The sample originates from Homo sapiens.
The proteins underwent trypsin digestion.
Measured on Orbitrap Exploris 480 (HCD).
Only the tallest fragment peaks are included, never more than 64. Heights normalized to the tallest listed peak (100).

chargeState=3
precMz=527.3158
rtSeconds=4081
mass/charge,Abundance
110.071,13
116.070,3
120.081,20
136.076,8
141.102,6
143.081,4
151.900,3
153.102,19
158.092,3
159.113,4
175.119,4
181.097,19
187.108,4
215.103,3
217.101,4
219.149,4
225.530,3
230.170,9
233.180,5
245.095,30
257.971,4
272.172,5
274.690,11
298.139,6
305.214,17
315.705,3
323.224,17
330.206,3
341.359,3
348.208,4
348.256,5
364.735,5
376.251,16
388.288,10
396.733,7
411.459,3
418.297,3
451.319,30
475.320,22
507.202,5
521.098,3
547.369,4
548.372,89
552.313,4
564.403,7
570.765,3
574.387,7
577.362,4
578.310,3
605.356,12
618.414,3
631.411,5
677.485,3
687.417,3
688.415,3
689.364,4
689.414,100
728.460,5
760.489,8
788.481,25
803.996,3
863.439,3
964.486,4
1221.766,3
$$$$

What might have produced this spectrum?
[+304.2071]-AVVDVPM[+15.9949]PK[+304.2071]
Match confidence: 99%
Close rivals: none

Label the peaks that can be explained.
y1 at 451.319; y2 at 548.372; y2++ at 274.690; y3++ at 348.208; y4++ at 396.733; b1 at 376.251; b2 at 475.320; b3 at 574.387; b4 at 689.414; b5 at 788.481; y3-CH4SO at 631.411; y4-CH4SO at 728.460; y4-CH4SO++ at 364.735; a1 at 348.256; a5 at 760.489; int VD-CO at 187.108; int VD at 215.103; int PM[+15.9949]-CO at 217.101; int PM[+15.9949] at 245.095; cleaved tag at 305.214

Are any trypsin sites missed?
Zero.